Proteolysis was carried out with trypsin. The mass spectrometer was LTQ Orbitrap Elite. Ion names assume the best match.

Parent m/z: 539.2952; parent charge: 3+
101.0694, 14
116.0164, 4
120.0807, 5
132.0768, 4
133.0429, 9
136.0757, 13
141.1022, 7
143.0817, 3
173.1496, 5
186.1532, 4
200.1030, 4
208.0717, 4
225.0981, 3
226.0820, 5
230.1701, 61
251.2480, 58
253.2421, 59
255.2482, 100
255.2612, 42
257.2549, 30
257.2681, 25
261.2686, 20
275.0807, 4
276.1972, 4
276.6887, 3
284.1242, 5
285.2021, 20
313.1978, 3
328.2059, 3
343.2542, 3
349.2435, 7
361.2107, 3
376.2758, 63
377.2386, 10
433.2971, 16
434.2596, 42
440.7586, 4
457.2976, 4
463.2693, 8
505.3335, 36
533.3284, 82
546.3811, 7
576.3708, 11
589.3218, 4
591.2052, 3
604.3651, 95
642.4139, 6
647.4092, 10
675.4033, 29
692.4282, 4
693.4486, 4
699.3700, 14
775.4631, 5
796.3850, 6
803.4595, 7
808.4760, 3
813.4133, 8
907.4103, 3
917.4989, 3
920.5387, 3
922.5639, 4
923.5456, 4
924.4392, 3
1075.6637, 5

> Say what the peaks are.
101.0694 = imm Q | 120.0807 = imm F | 133.0429 = imm C(cam) | 136.0757 = imm Y | 143.0817 = int(AA) | 200.1030 = int(AQ) | 230.1701 = whole tag | 275.0807 = int(NC[+57.0215]) | 349.2435 = a1 | 376.2758 = y1 | 377.2386 = b1 | 434.2596 = b2 | 505.3335 = a3 | 533.3284 = b3 | 576.3708 = a4 | 604.3651 = b4 | 647.4092 = a5 | 675.4033 = b5 | 699.3700 = y3 | 775.4631 = a6 | 796.3850 = y4-NH3 | 803.4595 = b6 | 813.4133 = y4 | 917.4989 = b7 | 924.4392 = y5-NH3

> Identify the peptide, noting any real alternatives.
[+229.1629]-FGVAAQNC[+57.0215]YK[+229.1629]
Certainty: 99%

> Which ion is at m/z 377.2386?
m/z 377.2386 is assigned as b1, that is, the first residue (F), charge 1+.

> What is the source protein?
Triosephosphate isomerase (A0A3Q2DJX4), residues 58 to 67.

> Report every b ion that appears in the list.
b1, b2, b3, b4, b5, b6 and b7.

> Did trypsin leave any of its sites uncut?
No, none.